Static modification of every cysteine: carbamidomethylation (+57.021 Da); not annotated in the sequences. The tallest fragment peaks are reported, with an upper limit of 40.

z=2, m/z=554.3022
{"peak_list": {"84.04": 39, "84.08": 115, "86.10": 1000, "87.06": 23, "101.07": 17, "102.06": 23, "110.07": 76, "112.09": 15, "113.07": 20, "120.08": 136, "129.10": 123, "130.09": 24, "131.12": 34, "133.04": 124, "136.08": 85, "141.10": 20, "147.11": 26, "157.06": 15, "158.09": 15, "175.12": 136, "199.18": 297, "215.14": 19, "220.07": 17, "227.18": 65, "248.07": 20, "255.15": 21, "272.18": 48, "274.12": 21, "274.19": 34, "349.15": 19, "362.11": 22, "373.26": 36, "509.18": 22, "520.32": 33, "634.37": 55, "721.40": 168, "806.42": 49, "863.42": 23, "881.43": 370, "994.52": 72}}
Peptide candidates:
1. ILCSNFVVR, probability 99%
Theoretical neutral mass: 1106.5907 Da | Precursor mass error: -0.7 ppm | Intensity explained: 78% | Backbone bonds with an ion: 8 of 8 | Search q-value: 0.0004 | Protein: Mediator of RNA polymerase II transcription subunit 14 (PF3D7_0709300, Q8IBZ6) | Protein positions: 1458-1466 | Protein's organism: Plasmodium falciparum
Assignments: imm. L/I (86.10), imm. N (87.06), imm. R-NH3 (112.09), imm. F (120.08), imm. C(cam) (133.04), y1-NH3+ (158.09), y1+ (175.12), a2+ (199.18), internal CS-CO (220.07), b2+ (227.18), internal CS (248.07), internal LC (274.12), y2+ (274.19), internal SNF (349.15), internal CSN (362.11), y3+ (373.26), internal CSNF (509.18), y4+ (520.32), y5+ (634.37), y6+ (721.40), y7-H2O+ (863.42), y7+ (881.43), y8+ (994.52)

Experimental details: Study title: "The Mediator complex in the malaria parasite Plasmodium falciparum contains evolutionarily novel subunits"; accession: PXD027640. Sample species: Plasmodium falciparum 3D7. Conditions of this sample: strain: 3D7; genotype: PfMed31 HA-tagged; treatment: bait: PfMed31-HA. The proteins were cleaved with trypsin. Instrument: Q Exactive.